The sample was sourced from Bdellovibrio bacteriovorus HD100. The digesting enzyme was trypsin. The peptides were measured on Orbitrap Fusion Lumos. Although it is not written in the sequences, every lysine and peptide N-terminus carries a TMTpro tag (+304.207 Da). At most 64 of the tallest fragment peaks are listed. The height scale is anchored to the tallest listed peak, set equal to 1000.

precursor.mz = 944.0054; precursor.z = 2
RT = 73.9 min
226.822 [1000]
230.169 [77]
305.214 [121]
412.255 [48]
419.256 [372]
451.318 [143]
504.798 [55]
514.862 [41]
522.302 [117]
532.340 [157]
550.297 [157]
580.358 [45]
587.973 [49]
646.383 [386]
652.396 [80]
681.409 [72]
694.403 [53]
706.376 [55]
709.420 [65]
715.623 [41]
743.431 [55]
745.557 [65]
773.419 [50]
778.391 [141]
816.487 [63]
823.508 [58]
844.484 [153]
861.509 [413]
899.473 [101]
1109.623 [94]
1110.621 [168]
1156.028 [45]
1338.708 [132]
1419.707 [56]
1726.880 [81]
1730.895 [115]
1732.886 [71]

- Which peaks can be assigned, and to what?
  305.214 = tag ion, 419.256 = b1, 451.318 = y1, 522.302 = a2, 550.297 = b2, 580.358 = y2, 681.409 = y3, 778.391 = b4, 899.473 = y5, 1109.623 = y7

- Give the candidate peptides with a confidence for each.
  NMPMPISMTEK
Confidence: 0.99
Other possibilities: none
Probably mixed in: AYLGLQGTYHYVNFSDENK/3 at m/z 943.16, with 652.396 = b3, 694.403 = y3, 709.420 = b4, 1419.707 = y9